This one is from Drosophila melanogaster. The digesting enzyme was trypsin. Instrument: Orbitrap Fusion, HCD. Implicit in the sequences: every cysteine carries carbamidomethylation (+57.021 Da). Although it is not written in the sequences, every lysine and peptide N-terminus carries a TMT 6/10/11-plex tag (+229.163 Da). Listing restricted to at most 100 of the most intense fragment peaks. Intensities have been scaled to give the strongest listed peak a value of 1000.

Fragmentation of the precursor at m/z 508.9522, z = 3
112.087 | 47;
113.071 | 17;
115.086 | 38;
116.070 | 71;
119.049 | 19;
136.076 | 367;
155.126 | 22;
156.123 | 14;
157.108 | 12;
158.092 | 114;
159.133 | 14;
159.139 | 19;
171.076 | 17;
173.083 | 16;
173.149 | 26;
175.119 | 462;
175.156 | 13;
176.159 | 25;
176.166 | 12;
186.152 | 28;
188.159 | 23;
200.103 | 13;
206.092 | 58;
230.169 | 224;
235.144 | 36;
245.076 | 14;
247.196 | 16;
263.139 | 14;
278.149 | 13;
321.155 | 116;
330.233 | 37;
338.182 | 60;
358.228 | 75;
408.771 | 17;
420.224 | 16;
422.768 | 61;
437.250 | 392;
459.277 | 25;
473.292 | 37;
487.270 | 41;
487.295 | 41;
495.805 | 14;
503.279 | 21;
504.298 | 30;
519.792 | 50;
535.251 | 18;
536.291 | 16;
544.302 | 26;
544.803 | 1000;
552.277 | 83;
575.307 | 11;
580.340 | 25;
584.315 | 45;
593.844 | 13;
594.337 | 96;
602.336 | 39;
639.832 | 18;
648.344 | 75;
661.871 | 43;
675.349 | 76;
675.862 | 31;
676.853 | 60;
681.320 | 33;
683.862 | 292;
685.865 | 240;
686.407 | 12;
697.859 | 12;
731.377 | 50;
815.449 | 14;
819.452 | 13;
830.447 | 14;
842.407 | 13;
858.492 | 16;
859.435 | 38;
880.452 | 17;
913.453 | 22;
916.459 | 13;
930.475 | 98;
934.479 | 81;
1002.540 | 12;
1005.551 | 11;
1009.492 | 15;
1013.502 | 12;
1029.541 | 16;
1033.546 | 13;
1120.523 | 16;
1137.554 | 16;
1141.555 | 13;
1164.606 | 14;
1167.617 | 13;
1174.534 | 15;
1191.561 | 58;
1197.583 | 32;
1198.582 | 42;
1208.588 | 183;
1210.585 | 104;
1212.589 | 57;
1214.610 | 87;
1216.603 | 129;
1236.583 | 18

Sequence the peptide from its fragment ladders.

The uncharged mass of the precursor at m/z 508.9522 (3+) is 1523.835 Da.

The y series is read from the C-terminus and starts from water plus a proton (19.018):
y1 175.119: +156.101 = R
y2 338.182: +163.063 = Y
y3 437.250: +99.068 = V
y4 552.277: +115.027 = D
y5 681.320: +129.043 = E
y7 1167.617: +486.297 = a mass that would fit E + K(+229.16)
From the last y ion to the whole peptide (MH+): 357.23 = Q with the terminal +229.16

From the N-terminus, the b series, with one proton (1.007) as its origin:
b1 358.228: +357.221 = Q with the terminal +229.16
b2 487.270: +129.042 = E

Joining the ladders at b 487.270 and y 681.320: 357.26 = K(+229.16)

Assigned peptide QEKEDVYR, theoretical mass 1523.835 Da.

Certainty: almost certain, 99%
Identified fragments: b(5)^2 = 544.80; y(1) = 175.12; y(3) = 437.25; Y immonium = 136.08; cleaved tag = 230.17; y(2)-NH3 = 321.16; y(1)-NH3 = 158.09; b(6)^2 = 594.34; y(4) = 552.28; b(1) = 358.23; b(3)^2 = 422.77; y(2) = 338.18; internal EKED = 731.38; y(6)^2 = 519.79; R-NH3 immonium = 112.09; y(7)^2 = 584.32; b(2) = 487.27; internal KED = 602.34; a(1) = 330.23; internal VY-CO = 235.14; y(5) = 681.32; b(7)^2 = 675.86; a(2) = 459.28; parent-NH3^3 = 503.28; y(4)-NH3 = 535.25; b(5)-NH3^2 = 536.29; y(3)-NH3 = 420.22; internal VY = 263.14; internal ED = 245.08; y(7) = 1167.62; y(1)-H2O = 157.11; y(7)-H2O^2 = 575.31